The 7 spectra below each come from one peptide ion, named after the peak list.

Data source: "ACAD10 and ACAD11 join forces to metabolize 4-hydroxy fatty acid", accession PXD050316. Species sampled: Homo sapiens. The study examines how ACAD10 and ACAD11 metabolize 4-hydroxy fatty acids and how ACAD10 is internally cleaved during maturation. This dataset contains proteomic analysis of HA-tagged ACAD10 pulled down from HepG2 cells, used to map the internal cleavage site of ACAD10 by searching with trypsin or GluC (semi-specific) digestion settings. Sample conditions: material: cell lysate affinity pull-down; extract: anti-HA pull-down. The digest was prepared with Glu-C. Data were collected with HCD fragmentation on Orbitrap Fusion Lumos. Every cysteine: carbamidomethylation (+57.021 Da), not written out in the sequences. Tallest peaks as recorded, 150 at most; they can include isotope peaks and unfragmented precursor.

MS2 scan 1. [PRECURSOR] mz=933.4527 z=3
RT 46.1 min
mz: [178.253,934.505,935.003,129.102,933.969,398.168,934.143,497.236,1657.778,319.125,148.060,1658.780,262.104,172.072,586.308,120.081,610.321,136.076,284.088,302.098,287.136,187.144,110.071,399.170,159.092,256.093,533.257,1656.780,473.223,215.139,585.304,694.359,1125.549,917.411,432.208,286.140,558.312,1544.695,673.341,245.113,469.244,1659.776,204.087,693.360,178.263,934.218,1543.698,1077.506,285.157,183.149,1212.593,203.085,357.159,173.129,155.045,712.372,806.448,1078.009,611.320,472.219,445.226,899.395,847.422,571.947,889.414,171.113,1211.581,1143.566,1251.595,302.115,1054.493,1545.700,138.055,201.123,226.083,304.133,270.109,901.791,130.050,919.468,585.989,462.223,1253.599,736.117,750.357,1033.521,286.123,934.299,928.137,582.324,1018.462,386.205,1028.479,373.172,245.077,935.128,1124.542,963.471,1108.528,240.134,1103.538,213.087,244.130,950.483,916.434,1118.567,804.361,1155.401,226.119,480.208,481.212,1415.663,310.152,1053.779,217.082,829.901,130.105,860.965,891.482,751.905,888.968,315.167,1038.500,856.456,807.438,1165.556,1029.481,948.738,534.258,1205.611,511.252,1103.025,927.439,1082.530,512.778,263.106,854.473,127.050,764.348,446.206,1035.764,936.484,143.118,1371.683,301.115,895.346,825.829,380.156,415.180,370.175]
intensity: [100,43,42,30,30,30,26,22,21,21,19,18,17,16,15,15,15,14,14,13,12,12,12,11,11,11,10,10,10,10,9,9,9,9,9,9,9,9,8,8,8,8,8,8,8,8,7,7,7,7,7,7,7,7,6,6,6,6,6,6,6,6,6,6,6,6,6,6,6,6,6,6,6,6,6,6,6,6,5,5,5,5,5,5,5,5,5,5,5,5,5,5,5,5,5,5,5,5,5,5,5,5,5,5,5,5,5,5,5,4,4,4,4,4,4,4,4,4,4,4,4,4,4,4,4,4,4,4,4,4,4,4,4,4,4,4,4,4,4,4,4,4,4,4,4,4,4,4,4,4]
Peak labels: 148.060 [y1]; 262.104 [y2]; 319.125 [y3]; 432.208 [y4]; 533.257 [y5]; 1212.593 [y23²⁺]; 203.085 [b2]; 304.133 [b3]; 446.206 [b5]; 1251.595 [b13]; 1543.698 [b15]; 1656.780 [b16]; 130.050 [y1-H2O]; 245.077 [y2-NH3]; 301.115 [y3-H2O]; 302.098 [y3-NH3]; 415.180 [y4-NH3]; 1125.549 [y11-NH3]; 286.123 [b3-H2O]; 357.159 [b4-H2O]; 889.414 [b10-H2O]; 226.119 [int. ATA-H2O]; 244.130 [int. ATA]; 270.109 [int. PDG]; 285.157 [int. GQV]; 315.167 [int. ATAA]; 386.205 [int. TIGN]; 398.168 [int. PDGQ]; 497.236 [int. PDGQV]; 610.321 [int. PDGQVI]; 136.076 [imm(Y)]; 263.106 [y2+i]; 399.170 [int. PDGQ+i]; 534.258 [y5+i]; 611.320 [int. PDGQVI+i]; 1544.695 [b15+i]; 1545.700 [b15+2i]
Likeliest peptide: MATAASSSSLEKSYELPDGQVITIGNE
Estimated confidence: highly likely
Alternative assignments: none
Modified residues: none
Matched intensity: 26%

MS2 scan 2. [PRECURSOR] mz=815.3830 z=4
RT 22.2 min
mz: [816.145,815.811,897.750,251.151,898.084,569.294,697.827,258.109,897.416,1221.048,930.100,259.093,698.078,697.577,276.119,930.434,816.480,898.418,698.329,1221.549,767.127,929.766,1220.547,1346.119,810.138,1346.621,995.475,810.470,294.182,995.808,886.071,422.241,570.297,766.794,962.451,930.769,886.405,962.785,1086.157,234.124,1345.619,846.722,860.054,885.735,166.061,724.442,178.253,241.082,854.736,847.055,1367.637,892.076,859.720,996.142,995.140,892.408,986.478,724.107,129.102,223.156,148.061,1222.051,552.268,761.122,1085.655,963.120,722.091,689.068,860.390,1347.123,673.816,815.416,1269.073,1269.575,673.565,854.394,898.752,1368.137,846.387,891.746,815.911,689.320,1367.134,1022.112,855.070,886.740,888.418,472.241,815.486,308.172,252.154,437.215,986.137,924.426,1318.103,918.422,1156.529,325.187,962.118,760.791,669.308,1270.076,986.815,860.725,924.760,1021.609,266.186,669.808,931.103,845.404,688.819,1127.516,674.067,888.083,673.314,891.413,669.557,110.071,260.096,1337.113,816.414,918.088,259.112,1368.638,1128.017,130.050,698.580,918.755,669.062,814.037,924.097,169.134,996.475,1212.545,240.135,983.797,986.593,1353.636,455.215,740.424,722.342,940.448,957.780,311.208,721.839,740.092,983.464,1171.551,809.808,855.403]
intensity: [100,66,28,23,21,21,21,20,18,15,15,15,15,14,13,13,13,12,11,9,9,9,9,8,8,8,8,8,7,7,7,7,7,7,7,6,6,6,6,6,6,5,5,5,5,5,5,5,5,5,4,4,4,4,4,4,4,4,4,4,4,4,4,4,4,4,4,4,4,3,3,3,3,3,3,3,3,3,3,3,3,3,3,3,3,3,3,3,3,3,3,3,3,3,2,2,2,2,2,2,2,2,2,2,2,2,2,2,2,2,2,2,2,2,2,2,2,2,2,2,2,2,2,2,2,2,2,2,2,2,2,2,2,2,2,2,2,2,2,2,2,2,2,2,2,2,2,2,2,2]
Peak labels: 148.061 [y1]; 276.119 [y2]; 472.241 [y4]; 569.294 [y5]; 251.151 [b2]; 308.172 [b3]; 437.215 [b4]; 940.448 [b10]; 854.394 [b26³⁺]; 1345.619 [b27²⁺]; 897.416 [b27³⁺]; 929.766 [b28³⁺]; 962.118 [b29³⁺]; 995.140 [b30³⁺]; 130.050 [y1-H2O]; 258.109 [y2-H2O]; 259.093 [y2-NH3]; 455.215 [y4-NH3]; 552.268 [y5-NH3]; 1337.113 [b27-NH3²⁺]; 223.156 [a2]; 294.182 [int. PPV]; 325.187 [int. PVQ]; 422.241 [int. PPVQ]; 110.071 [imm(H)]; 252.154 [b2+i]; 259.112 [y2-H2O+i]; 260.096 [y2-NH3+i]; 570.297 [y5+i]; 854.736 [b26³⁺+i]; 855.070 [b26³⁺+2i]; 855.403 [b26³⁺+3i]; 897.750 [b27³⁺+i]; 898.084 [b27³⁺+2i]; 898.418 [b27³⁺+3i]; 930.100 [b28³⁺+i]; 930.434 [b28³⁺+2i]; 930.769 [b28³⁺+3i]; 962.451 [b29³⁺+i]; 962.785 [b29³⁺+2i]; 963.120 [b29³⁺+3i]; 995.475 [b30³⁺+i]; 995.808 [b30³⁺+2i]; 996.142 [b30³⁺+3i]; 1346.119 [b27²⁺+i]; 1346.621 [b27²⁺+2i]; 1347.123 [b27²⁺+3i]
Likeliest peptide: LHGEGSSSGKATGDETGAKVERADGYEPPVQE
Estimated confidence: highly likely
Alternative assignments: none
Modified residues: none
Matched intensity: 38%

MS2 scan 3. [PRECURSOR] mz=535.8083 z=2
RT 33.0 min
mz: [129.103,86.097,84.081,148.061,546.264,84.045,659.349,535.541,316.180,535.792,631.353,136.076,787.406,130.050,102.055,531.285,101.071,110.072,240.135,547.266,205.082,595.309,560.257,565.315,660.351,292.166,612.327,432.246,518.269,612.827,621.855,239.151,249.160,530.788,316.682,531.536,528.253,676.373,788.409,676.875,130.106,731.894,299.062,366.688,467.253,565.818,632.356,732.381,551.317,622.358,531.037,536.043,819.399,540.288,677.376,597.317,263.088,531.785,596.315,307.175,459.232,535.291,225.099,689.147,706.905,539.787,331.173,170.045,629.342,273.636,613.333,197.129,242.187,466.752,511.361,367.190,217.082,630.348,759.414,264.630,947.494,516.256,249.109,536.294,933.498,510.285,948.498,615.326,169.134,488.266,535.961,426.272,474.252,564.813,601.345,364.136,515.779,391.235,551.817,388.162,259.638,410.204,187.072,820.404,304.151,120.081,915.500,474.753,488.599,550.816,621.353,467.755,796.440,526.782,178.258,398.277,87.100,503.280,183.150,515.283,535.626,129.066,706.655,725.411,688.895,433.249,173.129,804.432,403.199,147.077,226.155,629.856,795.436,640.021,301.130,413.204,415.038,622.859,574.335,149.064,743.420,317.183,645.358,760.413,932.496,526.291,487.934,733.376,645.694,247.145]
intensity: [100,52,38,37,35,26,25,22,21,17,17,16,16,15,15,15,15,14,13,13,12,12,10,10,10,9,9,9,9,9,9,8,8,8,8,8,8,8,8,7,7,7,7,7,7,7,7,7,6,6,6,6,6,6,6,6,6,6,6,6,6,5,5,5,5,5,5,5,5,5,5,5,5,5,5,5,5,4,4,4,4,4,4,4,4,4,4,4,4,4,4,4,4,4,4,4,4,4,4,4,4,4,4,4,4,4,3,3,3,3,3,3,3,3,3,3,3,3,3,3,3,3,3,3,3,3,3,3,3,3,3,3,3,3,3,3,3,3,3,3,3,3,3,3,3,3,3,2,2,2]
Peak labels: 148.061 [y1]; 263.088 [y2]; 364.136 [y3]; 560.257 [y5]; 242.187 [b2]; 398.277 [b4]; 511.361 [b5]; 130.050 [y1-H2O]; 84.045 [imm(E-H2O)]; 84.081 [imm(K-NH3)]; 86.097 [imm(L/I)]; 102.055 [imm(E)]; 87.100 [imm(L/I)+i]; 149.064 [y1+i]
Likeliest peptide: LKVGIPVTDE
Estimated confidence: highly likely
Alternative assignments: none
Modified residues: none
Matched intensity: 19%

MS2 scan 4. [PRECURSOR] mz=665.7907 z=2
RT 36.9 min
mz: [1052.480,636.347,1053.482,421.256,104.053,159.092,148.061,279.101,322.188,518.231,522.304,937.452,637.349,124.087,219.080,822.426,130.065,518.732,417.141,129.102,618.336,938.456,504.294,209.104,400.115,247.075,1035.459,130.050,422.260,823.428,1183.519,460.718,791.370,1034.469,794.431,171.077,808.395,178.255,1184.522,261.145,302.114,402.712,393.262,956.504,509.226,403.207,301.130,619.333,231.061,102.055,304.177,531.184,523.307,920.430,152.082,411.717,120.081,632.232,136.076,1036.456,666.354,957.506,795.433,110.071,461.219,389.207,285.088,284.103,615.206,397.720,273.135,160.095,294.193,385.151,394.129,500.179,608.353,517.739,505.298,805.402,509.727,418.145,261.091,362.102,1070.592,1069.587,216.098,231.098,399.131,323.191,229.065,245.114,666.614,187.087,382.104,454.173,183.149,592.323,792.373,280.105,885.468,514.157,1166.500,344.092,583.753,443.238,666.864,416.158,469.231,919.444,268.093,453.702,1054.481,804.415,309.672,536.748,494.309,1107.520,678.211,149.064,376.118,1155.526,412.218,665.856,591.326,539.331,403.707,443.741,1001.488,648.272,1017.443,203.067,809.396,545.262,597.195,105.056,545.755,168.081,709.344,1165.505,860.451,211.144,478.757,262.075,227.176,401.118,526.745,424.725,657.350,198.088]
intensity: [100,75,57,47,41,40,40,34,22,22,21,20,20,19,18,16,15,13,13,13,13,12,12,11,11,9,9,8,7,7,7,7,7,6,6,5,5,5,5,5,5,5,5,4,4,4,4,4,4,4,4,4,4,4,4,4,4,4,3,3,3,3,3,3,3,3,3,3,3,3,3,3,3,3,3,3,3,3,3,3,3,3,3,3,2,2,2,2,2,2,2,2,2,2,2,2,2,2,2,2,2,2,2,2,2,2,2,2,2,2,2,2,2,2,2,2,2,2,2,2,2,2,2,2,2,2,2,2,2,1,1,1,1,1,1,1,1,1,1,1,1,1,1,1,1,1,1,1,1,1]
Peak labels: 148.061 [y1]; 279.101 [y2]; 394.129 [y3]; 421.256 [b4]; 522.304 [b5]; 636.347 [b6]; 822.426 [b7]; 411.717 [b7²⁺]; 937.452 [b8]; 469.231 [b8²⁺]; 1052.480 [b9]; 526.745 [b9²⁺]; 1183.519 [b10]; 130.050 [y1-H2O]; 261.091 [y2-H2O]; 376.118 [y3-H2O]; 504.294 [b5-H2O]; 618.336 [b6-H2O]; 309.672 [b6-H2O²⁺]; 804.415 [b7-H2O]; 805.402 [b7-NH3]; 402.712 [b7-H2O²⁺]; 403.207 [b7-NH3²⁺]; 919.444 [b8-H2O]; 920.430 [b8-NH3]; 460.718 [b8-NH3²⁺]; 1034.469 [b9-H2O]; 1035.459 [b9-NH3]; 517.739 [b9-H2O²⁺]; 518.231 [b9-NH3²⁺]; 1165.505 [b10-H2O]; 1166.500 [b10-NH3]; 583.753 [b10-NH3²⁺]; 393.262 [a4]; 494.309 [a5]; 608.353 [a6]; 794.431 [a7]; 1155.526 [a10]; 198.088 [int. TN-H2O]; 203.067 [int. DD-CO]; 216.098 [int. TN]; 219.080 [int. DM-CO]; 227.176 [int. II]; 231.061 [int. DD]; 247.075 [int. DM]; 273.135 [int. NW-CO]; 301.130 [int. NW]; 302.114 [int. WD]; 362.102 [int. DDM]; 416.158 [int. NWD]; 417.141 [int. WDD]; 531.184 [int. NWDD]; 102.055 [imm(E)]; 104.053 [imm(M)]; 110.071 [imm(H)]; 159.092 [imm(W)]; 105.056 [imm(M)+i]; 149.064 [y1+i]; 160.095 [imm(W)+i]; 280.105 [y2+i]; 403.707 [b7-NH3²⁺+i]; 412.218 [b7²⁺+i]; 418.145 [int. WDD+i]; 422.260 [b4+i]; 461.219 [b8-NH3²⁺+i]; 505.298 [b5-H2O+i]; 518.732 [b9-NH3²⁺+i]; 523.307 [b5+i]; 637.349 [b6+i]; 795.433 [a7+i]; 823.428 [b7+i]; 938.456 [b8+i]; 1036.456 [b9-NH3+i]; 1053.482 [b9+i]; 1054.481 [b9+2i]; 1184.522 [b10+i]
Likeliest peptide: HGIITNWDDME
Estimated confidence: almost certain
Alternative assignments: none
Modified residues: none
Matched intensity: 76%

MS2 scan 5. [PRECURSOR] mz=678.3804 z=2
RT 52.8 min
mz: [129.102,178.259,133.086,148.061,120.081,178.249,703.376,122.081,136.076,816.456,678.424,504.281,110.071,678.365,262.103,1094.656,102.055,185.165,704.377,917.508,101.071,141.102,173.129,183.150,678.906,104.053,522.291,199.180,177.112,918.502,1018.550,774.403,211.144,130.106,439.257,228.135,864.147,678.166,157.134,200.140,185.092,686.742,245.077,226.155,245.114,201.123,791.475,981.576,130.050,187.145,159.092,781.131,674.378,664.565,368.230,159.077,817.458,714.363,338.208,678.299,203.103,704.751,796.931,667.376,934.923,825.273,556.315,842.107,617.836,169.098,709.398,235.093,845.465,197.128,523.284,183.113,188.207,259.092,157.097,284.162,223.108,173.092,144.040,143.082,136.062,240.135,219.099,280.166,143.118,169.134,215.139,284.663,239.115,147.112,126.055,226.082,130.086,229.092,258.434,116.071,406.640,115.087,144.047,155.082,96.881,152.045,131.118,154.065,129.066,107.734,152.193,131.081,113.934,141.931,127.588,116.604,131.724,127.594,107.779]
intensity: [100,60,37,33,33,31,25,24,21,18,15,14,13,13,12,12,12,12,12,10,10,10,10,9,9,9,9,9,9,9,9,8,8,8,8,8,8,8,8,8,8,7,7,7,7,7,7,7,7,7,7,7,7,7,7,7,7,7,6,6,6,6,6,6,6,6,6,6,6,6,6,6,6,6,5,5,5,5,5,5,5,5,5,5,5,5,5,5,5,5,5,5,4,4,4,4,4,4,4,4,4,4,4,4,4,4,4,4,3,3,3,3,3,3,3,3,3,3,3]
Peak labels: 148.061 [y1]; 262.103 [y2]; 703.376 [y6]; 816.456 [y7]; 917.508 [y8]; 1018.550 [y9]; 338.208 [b3]; 439.257 [b4]; 981.576 [b9]; 1094.656 [b10]; 130.050 [y1-H2O]; 245.077 [y2-NH3]; 522.291 [b5-H2O]; 197.128 [a2]; 101.071 [imm(Q)]; 102.055 [imm(E)]; 704.377 [y6+i]; 817.458 [y7+i]
Likeliest peptide: (-17.03)-QLLTTIARTINE
Estimated confidence: almost certain
Alternative assignments: none
Modified residues: cyclisation to pyroglutamate on the N-terminus
Matched intensity: 19%

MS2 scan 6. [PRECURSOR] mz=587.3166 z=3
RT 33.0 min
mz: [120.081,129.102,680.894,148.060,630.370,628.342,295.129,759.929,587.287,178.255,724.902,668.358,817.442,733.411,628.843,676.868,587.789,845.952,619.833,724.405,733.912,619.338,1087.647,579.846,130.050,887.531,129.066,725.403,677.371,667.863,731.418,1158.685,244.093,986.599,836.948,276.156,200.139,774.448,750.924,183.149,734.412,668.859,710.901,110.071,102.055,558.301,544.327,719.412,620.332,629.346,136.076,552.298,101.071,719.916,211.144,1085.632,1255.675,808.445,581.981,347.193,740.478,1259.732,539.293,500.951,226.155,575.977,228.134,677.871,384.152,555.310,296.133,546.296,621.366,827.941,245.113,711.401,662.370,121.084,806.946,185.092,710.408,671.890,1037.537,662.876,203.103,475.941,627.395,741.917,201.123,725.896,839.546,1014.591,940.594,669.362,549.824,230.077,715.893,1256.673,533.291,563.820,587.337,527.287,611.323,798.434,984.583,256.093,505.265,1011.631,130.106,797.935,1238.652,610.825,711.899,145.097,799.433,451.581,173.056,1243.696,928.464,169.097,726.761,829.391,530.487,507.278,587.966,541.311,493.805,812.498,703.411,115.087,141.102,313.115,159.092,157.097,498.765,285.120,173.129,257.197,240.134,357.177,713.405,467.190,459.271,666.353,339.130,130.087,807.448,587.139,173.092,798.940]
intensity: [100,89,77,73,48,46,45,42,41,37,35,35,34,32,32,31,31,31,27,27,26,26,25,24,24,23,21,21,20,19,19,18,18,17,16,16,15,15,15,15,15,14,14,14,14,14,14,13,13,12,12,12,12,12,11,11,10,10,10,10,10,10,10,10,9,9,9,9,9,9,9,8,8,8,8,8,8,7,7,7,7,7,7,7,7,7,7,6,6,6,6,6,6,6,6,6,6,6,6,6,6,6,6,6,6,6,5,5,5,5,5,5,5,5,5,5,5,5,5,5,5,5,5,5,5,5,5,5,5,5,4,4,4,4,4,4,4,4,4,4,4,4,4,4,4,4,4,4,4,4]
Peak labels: 148.060 [y1]; 295.129 [y2]; 505.265 [y4]; 507.278 [b9²⁺]; 563.820 [b10²⁺]; 1255.675 [b11]; 628.342 [b11²⁺]; 676.868 [b12²⁺]; 733.411 [b13²⁺]; 806.946 [b14²⁺]; 130.050 [y1-H2O]; 498.765 [b9-NH3²⁺]; 555.310 [b10-NH3²⁺]; 1238.652 [b11-NH3]; 619.338 [b11-H2O²⁺]; 619.833 [b11-NH3²⁺]; 667.863 [b12-H2O²⁺]; 668.358 [b12-NH3²⁺]; 724.405 [b13-H2O²⁺]; 724.902 [b13-NH3²⁺]; 797.935 [b14-H2O²⁺]; 798.434 [b14-NH3²⁺]; 101.071 [a1]; 357.177 [int. NLE]; 102.055 [imm(E)]; 120.081 [imm(F)]; 121.084 [imm(F)+i]; 296.133 [y2+i]; 620.332 [b11-NH3²⁺+i]; 628.843 [b11²⁺+i]; 629.346 [b11²⁺+2i]; 668.859 [b12-NH3²⁺+i]; 669.362 [b12-NH3²⁺+2i]; 677.371 [b12²⁺+i]; 677.871 [b12²⁺+2i]; 725.403 [b13-NH3²⁺+i]; 733.912 [b13²⁺+i]; 734.412 [b13²⁺+2i]; 798.940 [b14-NH3²⁺+i]; 807.448 [b14²⁺+i]; 1256.673 [b11+i]
Likeliest peptide: QGTKTVRQNLEPLFE
Estimated confidence: highly likely
Alternative assignments: none
Modified residues: none
Matched intensity: 39%

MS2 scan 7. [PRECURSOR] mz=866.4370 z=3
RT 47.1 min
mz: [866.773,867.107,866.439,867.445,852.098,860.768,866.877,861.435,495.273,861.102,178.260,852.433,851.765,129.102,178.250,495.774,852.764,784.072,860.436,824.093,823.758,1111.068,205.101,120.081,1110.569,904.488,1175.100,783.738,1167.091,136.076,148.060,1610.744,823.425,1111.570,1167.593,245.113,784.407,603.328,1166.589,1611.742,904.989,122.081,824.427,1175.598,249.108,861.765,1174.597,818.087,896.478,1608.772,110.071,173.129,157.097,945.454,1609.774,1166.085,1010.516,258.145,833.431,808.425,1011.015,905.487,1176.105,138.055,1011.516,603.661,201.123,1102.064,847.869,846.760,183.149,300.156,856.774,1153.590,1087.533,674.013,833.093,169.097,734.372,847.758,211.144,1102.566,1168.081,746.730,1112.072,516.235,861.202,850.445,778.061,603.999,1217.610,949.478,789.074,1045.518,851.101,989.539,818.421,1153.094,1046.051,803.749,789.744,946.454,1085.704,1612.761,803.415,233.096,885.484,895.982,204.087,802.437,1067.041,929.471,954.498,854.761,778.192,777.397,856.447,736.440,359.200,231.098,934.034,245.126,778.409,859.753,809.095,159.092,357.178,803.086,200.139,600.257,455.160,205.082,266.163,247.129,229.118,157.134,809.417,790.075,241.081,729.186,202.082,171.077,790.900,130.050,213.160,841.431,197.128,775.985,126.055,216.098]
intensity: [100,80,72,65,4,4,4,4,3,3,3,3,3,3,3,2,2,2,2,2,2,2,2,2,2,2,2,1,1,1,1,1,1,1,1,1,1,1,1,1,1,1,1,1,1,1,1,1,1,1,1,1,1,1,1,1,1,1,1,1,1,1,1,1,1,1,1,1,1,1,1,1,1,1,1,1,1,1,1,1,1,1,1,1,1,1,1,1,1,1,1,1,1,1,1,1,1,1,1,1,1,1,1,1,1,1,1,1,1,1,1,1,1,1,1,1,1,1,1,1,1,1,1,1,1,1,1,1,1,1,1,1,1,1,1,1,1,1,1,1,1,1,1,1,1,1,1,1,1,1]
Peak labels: 148.060 [y1]; 249.108 [y2]; 734.372 [y6]; 989.539 [y8]; 495.273 [y8²⁺]; 904.488 [y15²⁺]; 789.074 [y20³⁺]; 233.096 [b2]; 1608.772 [b14]; 1010.516 [b17²⁺]; 1175.100 [b20²⁺]; 130.050 [y1-H2O]; 231.098 [y2-H2O]; 1087.533 [y9-NH3]; 895.982 [y15-NH3²⁺]; 1174.597 [y20-NH3²⁺]; 1045.518 [b18-NH3²⁺]; 1102.064 [b19-NH3²⁺]; 205.101 [a2]; 860.436 [parent-H2O³⁺]; 860.768 [parent-NH3³⁺]; 866.439 [parent³⁺]; 136.076 [imm(Y)]; 495.774 [y8²⁺+i]; 861.102 [parent-NH3³⁺+i]; 861.435 [parent-NH3³⁺+2i]; 861.765 [parent-NH3³⁺+3i]; 866.773 [parent³⁺+i]; 867.107 [parent³⁺+2i]; 867.445 [parent³⁺+3i]; 904.989 [y15²⁺+i]; 905.487 [y15²⁺+2i]; 1011.015 [b17²⁺+i]; 1011.516 [b17²⁺+2i]; 1102.566 [b19-NH3²⁺+i]; 1175.598 [b20²⁺+i]; 1176.105 [b20²⁺+2i]; 1609.774 [b14+i]
Likeliest peptide: TMQSLNDRLASYLDRVRSLETE
Estimated confidence: highly likely
Alternative assignments: none
Modified residues: none
Matched intensity: 80%